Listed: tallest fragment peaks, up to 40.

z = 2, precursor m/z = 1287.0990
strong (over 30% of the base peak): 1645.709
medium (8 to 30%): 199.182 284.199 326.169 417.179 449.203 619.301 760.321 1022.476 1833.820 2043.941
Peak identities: 449.203 [y3 +C(cam)NR], 619.301 [y5 +GL], 1645.709 [y13], 1833.820 [y15 +ST], 2043.941 [y17 +PL], 1022.476 [y17 2+], 284.199 [b3 +ILG], 199.182 [a2]
Best candidate: ILGMDPLSTPFDNEFYNGLC(cam)NR
Reliability: low, 60%
Precursor neutral mass: 2572.183 Da

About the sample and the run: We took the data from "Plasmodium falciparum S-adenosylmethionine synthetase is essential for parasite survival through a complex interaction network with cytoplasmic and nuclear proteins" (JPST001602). Sample conditions: organism: Plasmodium falciparum; strain: NF54; extract: streptavidin pull-down of biotinylated proteins; method: nanoLC-MS/MS Orbitrap Exploris 480 DDA positive mode. The proteins were cleaved with trypsin. For these spectra the fragmentation method was HCD.